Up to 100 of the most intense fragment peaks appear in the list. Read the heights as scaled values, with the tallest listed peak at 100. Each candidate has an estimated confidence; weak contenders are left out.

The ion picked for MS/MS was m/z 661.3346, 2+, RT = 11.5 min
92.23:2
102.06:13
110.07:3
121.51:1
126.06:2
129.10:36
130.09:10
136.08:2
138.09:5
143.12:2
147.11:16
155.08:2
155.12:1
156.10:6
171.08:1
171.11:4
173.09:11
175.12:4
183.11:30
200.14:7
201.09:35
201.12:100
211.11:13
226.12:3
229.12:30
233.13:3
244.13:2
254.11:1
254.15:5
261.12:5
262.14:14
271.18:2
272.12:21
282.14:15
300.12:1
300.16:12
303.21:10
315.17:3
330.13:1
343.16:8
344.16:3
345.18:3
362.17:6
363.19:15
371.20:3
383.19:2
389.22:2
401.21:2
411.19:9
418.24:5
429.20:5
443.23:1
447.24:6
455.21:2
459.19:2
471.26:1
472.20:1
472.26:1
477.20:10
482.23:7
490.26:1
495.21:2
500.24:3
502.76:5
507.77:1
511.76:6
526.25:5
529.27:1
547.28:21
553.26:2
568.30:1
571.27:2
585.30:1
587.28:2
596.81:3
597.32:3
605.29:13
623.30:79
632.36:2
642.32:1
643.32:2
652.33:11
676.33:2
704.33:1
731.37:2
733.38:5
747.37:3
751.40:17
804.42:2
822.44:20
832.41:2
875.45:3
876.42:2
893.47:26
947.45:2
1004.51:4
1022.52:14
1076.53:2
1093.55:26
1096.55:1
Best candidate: EVAEAAKPYTDK
Estimated confidence: confident, 99%
Mass error: -1.1 ppm
Intensity explained: 84%
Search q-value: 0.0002
Protein match: GEO08256p1 (CT27394, Q9W306)
Protein positions: 53-64
Order not fixed by the main ion series: none
Labelled peaks: 102.06 a1; 129.10 y1-H2O; 130.09 y1-NH3; 136.08 Y immonium; 143.12 int VA-CO; 147.11 y1; 171.11 int VA; 173.09 int AE-CO; 200.14 int AK; 201.09 int AE; 201.12 a2; 211.11 b2-H2O; 229.12 b2; 233.13 int PY-CO; 244.13 y2-H2O; 254.11 int AEA-H2O; 261.12 int PY; 262.14 y2; 271.18 int AAK; 272.12 int AEA; 282.14 b3-H2O; 300.16 b3; 343.16 int AEAA; 344.16 int PYT-H2O; 345.18 y3-H2O; 362.17 int PYT; 363.19 y3; 389.22 int KPY; 401.21 a4; 411.19 b4-H2O; 429.20 b4; 447.24 y8++; 477.20 int PYTD; 482.23 b5-H2O; 490.26 int KPYT; 500.24 b5; 502.76 y9-H2O++; 511.76 y9++; 526.25 y4; 547.28 y10++; 553.26 b6-H2O; 571.27 b6; 596.81 y11++; 597.32 y11++ isotope; 605.29 y5-H2O; 623.30 y5; 652.33 parent-H2O++; 733.38 y6-H2O; 751.40 y6; 804.42 y7-H2O; 822.44 y7; 893.47 y8; 1004.51 y9-H2O; 1022.52 y9; 1076.53 y10-NH3; 1093.55 y10

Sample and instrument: The sample was prepared from Drosophila melanogaster. Sample conditions: material: larval hemolymph; genotype: fat body Mgat2-V5-TurboID (Golgi-targeted); treatment: wing disc ablation. Enzyme used for proteolysis: trypsin. MS2 spectra: HCD, acquired on Q Exactive.